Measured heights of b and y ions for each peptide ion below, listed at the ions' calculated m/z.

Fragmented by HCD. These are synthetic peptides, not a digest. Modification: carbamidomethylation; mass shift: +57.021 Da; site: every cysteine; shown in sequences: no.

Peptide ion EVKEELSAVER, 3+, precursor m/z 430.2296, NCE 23
932.468   1 = y8
886.452   2 = b8
815.415   2 = b7
803.426   1 = y7
728.383   7 = b6
674.383   2 = y6
615.298   18 = b5
580.320   2 = y10++
561.299   100 = y5
530.785   14 = y9++
486.256   1 = b4
474.267   81 = y4
443.729   1 = b8++
408.211   4 = b7++
403.230   92 = y3
364.695   3 = b6++
357.213   1 = b3
337.695   3 = y6++
308.153   1 = b5++
304.162   34 = y2
281.153   30 = y5++
237.637   13 = y4++
229.118   2 = b2
202.119   10 = y3++
175.119   6 = y1

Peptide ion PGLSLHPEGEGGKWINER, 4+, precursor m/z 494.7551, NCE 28
717.368   23 = y5
686.336   87 = y12++
630.323   25 = b13++
626.987   100 = y17+++
607.980   35 = y16+++
605.341   33 = b6
573.289   27 = y10++
570.285   20 = y15+++
566.275   11 = b12++
558.286   9 = b16+++
531.289   44 = y4
520.272   12 = b15+++
503.580   12 = y13+++
482.577   21 = b14+++
480.257   16 = y8++
468.282   15 = b5
457.893   77 = y12+++
418.204   28 = y3
359.188   10 = y5++
355.198   6 = b4
303.174   23 = b6++
268.166   10 = b3
175.119   17 = y1
155.081   25 = b2

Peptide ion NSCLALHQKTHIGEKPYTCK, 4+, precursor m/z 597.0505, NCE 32
982.466   55 = y8
955.999   15 = y16++
920.480   29 = y15++
863.938   36 = y14++
796.402   28 = y6
795.409   29 = y13++
795.396   29 = b14++
757.717   86 = y19+++
731.380   33 = y12++
728.707   96 = y18+++
702.364   9 = b12++
675.363   100 = y17+++
668.307   84 = y5
667.332   23 = y11++
659.318   10 = b6
637.668   74 = y16+++
616.808   16 = y10++
613.989   15 = y15+++
577.293   31 = b10++
576.295   65 = y14+++
571.254   11 = y4
548.279   39 = y9++
491.737   14 = y8++
408.191   21 = y3
398.705   11 = y6++
362.113   10 = b3
334.657   33 = y5++
307.143   24 = y2
202.082   39 = b2
147.113   54 = y1

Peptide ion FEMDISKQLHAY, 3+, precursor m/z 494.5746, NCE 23
1092.539   1 = b9
1074.558   1 = y9
959.531   1 = y8
846.447   4 = y7
759.415   1 = y6
667.824   49 = y11++
650.821   3 = b11++
631.320   3 = y5
615.303   6 = b10++
603.303   100 = y10++
537.783   8 = y9++
523.186   3 = b4
503.261   1 = y4
480.269   8 = y8++
423.727   2 = y7++
408.159   1 = b3
390.177   3 = y3
380.211   1 = y6++
316.164   1 = y5++
277.118   22 = b2
253.118   5 = y2
182.081   5 = y1